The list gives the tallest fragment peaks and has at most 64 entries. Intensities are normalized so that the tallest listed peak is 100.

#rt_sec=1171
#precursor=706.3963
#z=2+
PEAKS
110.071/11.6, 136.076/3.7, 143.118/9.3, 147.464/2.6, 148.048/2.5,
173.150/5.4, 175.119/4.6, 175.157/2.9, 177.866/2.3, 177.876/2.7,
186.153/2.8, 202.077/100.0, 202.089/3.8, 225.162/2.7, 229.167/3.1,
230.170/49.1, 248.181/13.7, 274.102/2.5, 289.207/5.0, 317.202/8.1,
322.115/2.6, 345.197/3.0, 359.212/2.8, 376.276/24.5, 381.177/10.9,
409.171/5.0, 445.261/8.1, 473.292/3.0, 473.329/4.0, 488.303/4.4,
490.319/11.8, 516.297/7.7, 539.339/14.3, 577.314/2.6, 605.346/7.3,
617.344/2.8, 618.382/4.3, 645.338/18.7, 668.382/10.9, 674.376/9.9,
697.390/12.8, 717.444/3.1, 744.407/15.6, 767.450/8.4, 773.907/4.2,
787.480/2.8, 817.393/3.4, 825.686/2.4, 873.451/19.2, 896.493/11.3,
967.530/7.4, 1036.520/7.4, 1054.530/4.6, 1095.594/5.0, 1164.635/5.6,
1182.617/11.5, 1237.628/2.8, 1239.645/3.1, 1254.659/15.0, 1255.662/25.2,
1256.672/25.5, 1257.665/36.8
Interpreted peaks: Y immonium at 136.076 | cleaved tag at 230.170 | a1 at 289.207 | b1 at 317.202 | y1 at 376.276 | b2 at 445.261 | a3 at 488.303 | b3 at 516.297 | y2 at 539.339 | a4 at 617.344 | b4 at 645.338 | y3 at 668.382 | p-H2O^2+ at 697.390 | b5 at 744.407 | y4 at 767.450 | b6 at 873.451 | y5 at 896.493 | y6 at 967.530 | b7 at 1036.520 | y7 at 1095.594
Likeliest peptide: [TMT6plex]-SQAEVEYK[TMT6plex] (99%)
Modified residues: a TMT 6/10/11-plex tag on the N-terminus and a TMT 6/10/11-plex tag on K8 | Theoretical neutral mass: 1410.7760 Da | Precursor error: +1.4 ppm | Cleavages seen: 7 of 7 | Source protein: TolC family protein (EU348_05805, A0A411DK44) | Observed mass: 1410.778 Da | Specificity: one end was not made by the enzyme

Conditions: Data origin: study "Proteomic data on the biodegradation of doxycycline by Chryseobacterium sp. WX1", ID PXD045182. The origin of the sample is Chryseobacterium sp. P567. Experimental condition: strain: WX1; material: cells; time: 24 h; medium: doxycycline degradation medium. Proteolysis was carried out with trypsin. For these measurements the instrument was Orbitrap Exploris 480 and fragmentation was done by HCD.